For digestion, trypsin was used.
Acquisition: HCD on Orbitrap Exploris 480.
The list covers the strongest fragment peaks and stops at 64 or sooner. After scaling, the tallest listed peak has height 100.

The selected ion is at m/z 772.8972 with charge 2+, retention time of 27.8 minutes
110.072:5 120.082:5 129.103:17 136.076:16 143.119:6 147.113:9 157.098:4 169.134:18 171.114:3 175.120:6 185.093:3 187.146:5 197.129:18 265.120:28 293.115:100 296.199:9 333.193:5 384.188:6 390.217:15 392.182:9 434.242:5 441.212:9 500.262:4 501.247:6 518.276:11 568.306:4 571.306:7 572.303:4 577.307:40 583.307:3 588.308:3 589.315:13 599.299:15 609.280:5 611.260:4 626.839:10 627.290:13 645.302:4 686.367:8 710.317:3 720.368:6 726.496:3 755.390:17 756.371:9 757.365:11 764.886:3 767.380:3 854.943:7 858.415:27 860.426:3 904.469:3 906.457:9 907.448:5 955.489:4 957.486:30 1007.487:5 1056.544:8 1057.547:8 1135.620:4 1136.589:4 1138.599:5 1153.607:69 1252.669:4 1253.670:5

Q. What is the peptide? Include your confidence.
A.
  YEVPVVTGEHWTK: 98%

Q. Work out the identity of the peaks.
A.
Imm-H 110.072
y1-H2O 129.103
Imm-Y 136.076
y1 147.113
int VP-CO 169.134
int VP 197.129
a2 265.120
b2 293.115
int VPV 296.199
b3 392.182
y3 434.242
y10-H2O++ 568.306
y4 571.306
y10++ 577.307
int PVVTGE 583.307
b5 588.308
y11++ 626.839
y6 757.365
y7 858.415
y8 957.486
y9 1056.544
y9 isotope 1057.547
y10-NH3 1136.589
y10 1153.607
y11 1252.669
y11 isotope 1253.670

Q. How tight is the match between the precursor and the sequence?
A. Against the calculated m/z of 772.8908, the error is +8.3 ppm.

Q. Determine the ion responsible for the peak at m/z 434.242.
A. You are looking at y3 at m/z 434.242, which corresponds to the last 3 residues (WTK), charge 1+.

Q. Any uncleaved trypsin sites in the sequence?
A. Missed sites: 0.